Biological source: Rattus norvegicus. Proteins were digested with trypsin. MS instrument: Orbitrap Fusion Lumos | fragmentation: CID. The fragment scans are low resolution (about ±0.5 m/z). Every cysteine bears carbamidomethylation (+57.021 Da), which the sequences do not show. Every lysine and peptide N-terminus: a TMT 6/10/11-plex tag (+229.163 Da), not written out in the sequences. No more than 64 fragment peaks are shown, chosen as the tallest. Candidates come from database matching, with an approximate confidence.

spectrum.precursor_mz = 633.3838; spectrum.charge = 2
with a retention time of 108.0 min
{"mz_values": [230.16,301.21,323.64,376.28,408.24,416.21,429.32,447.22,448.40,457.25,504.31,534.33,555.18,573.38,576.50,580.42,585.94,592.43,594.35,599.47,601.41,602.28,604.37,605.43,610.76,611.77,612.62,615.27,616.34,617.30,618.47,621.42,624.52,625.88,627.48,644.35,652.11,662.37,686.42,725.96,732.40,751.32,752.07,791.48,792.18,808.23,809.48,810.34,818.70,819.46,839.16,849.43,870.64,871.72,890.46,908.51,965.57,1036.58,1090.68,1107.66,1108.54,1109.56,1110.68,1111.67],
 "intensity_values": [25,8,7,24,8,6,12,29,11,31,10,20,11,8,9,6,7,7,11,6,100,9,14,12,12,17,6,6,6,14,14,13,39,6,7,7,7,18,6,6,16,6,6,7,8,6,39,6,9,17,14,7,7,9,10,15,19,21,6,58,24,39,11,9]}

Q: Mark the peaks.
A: y1+ = 376.28, y2+ = 447.22, y3+ = 534.33, y4+ = 662.37, y5+ = 809.48, y6+ = 908.51, y7+ = 965.57, b1+ = 301.21, b3+ = 457.25, b4+ = 604.37, b5+ = 732.40, b6+ = 819.46, b7+ = 890.46, y4-H2O+ = 644.35, a3+ or y2-H2O+ = 429.32, p-H2O++ = 624.52, y2+ isotope = 448.40, y5+ isotope = 810.34

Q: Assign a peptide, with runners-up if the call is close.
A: AGVFQSAK
Confidence in the match: 95%

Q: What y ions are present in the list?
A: y1, y2, y3, y4, y5, y6 and y7.

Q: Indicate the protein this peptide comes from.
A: Cytochrome c oxidase subunit 6C-2 (Cox6c2, P11951), residues 69 to 76.

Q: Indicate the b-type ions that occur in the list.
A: b1, b3, b4, b5, b6 and b7.